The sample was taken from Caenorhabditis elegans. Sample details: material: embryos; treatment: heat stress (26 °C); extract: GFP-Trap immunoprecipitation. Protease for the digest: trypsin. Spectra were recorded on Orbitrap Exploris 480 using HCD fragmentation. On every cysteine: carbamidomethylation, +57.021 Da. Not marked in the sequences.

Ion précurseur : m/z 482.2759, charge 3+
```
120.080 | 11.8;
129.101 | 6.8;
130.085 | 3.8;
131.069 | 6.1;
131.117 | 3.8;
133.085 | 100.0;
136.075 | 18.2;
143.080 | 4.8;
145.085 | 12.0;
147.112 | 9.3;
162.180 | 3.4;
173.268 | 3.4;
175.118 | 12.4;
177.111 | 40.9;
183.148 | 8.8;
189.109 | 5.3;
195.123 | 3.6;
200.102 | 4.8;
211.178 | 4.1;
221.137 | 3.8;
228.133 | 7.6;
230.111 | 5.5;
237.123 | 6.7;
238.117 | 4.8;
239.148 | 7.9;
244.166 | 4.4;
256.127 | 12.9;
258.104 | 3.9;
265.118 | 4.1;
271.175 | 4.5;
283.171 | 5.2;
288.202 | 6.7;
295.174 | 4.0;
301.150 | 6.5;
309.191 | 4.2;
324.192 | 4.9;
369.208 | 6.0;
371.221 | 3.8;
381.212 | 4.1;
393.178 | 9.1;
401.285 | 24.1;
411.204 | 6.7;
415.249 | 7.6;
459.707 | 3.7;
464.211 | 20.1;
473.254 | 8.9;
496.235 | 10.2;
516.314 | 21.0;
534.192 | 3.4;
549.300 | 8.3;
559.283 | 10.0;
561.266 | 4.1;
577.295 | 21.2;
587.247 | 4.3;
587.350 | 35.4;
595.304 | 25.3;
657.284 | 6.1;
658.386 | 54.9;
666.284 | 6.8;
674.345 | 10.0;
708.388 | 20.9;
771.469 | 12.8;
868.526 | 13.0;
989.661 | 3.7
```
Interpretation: YTQALPLAADLIR (confidence 99%)
Elemental formula: C66H109N17O19
Monoisotopic mass: 1443.8086 Da
Precursor error: -1.9 ppm
Bond coverage: 11 of 12
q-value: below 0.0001
Organism: Caenorhabditis elegans
Ion assignments:
```
120.080 | 11.8 "n/a";
129.101 | 6.8 "n/a";
130.085 | 3.8 "n/a";
131.069 | 6.1 "n/a";
131.117 | 3.8 "n/a";
133.085 | 100.0 "n/a";
136.075 | 18.2 "immonium Y";
143.080 | 4.8 "n/a";
145.085 | 12.0 "n/a";
147.112 | 9.3 "n/a";
162.180 | 3.4 "n/a";
173.268 | 3.4 "n/a";
175.118 | 12.4 "y1";
177.111 | 40.9 "n/a";
183.148 | 8.8 "n/a";
189.109 | 5.3 "n/a";
195.123 | 3.6 "n/a";
200.102 | 4.8 "n/a";
211.178 | 4.1 "n/a";
221.137 | 3.8 "n/a";
228.133 | 7.6 "n/a";
230.111 | 5.5 "n/a";
237.123 | 6.7 "a2";
238.117 | 4.8 "n/a";
239.148 | 7.9 "n/a";
244.166 | 4.4 "n/a";
256.127 | 12.9 "n/a";
258.104 | 3.9 "n/a";
265.118 | 4.1 "b2";
271.175 | 4.5 "y2-NH3";
283.171 | 5.2 "n/a";
288.202 | 6.7 "y2";
295.174 | 4.0 "n/a";
301.150 | 6.5 "int. TQA";
309.191 | 4.2 "n/a";
324.192 | 4.9 "n/a";
369.208 | 6.0 "n/a";
371.221 | 3.8 "n/a";
381.212 | 4.1 "n/a";
393.178 | 9.1 "b3";
401.285 | 24.1 "y3";
411.204 | 6.7 "n/a";
415.249 | 7.6 "n/a";
459.707 | 3.7 "n/a";
464.211 | 20.1 "b4";
473.254 | 8.9 "n/a";
496.235 | 10.2 "n/a";
516.314 | 21.0 "y4";
534.192 | 3.4 "n/a";
549.300 | 8.3 "a5";
559.283 | 10.0 "b5-H2O";
561.266 | 4.1 "n/a";
577.295 | 21.2 "b5";
587.247 | 4.3 "n/a";
587.350 | 35.4 "y5";
595.304 | 25.3 "n/a";
657.284 | 6.1 "n/a";
658.386 | 54.9 "y6";
666.284 | 6.8 "n/a";
674.345 | 10.0 "b6";
708.388 | 20.9 "n/a";
771.469 | 12.8 "y7";
868.526 | 13.0 "y8";
989.661 | 3.7 "n/a"
```